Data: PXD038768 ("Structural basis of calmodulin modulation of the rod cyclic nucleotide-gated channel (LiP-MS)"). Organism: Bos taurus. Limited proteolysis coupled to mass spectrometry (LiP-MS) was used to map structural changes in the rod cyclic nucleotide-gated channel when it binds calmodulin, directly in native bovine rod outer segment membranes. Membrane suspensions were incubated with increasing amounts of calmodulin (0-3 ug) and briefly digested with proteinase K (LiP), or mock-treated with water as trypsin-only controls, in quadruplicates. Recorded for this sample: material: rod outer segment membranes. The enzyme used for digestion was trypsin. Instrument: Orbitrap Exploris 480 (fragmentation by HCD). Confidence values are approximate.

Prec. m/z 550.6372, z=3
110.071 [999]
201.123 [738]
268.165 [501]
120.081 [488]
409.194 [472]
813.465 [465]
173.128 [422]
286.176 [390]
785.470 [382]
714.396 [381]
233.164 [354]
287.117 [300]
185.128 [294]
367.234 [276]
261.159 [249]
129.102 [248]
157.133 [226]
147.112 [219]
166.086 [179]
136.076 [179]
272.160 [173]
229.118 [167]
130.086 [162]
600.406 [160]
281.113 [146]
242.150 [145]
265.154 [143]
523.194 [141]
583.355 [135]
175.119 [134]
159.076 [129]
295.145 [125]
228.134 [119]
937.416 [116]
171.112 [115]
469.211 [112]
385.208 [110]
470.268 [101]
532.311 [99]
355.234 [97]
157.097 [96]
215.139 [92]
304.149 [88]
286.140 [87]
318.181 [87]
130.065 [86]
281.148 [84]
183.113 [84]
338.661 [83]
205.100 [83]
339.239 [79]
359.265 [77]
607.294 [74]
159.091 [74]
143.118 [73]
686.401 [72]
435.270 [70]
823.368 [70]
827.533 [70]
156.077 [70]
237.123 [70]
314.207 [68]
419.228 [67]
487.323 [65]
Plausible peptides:
1) RHDPTSENILQLVK | 99%
Mods: none
Elemental formula: C71H120N22O23
Calculated mass: 1648.8897 Da
Matched intensity: 28%
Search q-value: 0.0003
Protein match: Serine/threonine-protein kinase (PRKD1, A0A3Q1N9F5)
Species: Bos taurus
Measured neutral mass: 1648.890 Da
Stretches of unproven order: R1-D3, P4-T5, S6-E7, L12-V13
Marked peaks: 110.071 is H immonium, 129.102 is y1-H2O, 130.086 is y1-NH3, 147.112 is y1, 205.100 is b3++, 286.140 is internal PTS, 295.145 is b5-H2O++, 304.149 is b5++, 338.661 is b6-H2O++, 355.234 is internal ILQ, 359.265 is y3, 409.194 is b3, 469.211 is b8++, 487.323 is y4, 600.406 is y5, 607.294 is b5, 823.368 is b7, 827.533 is y7, 937.416 is b8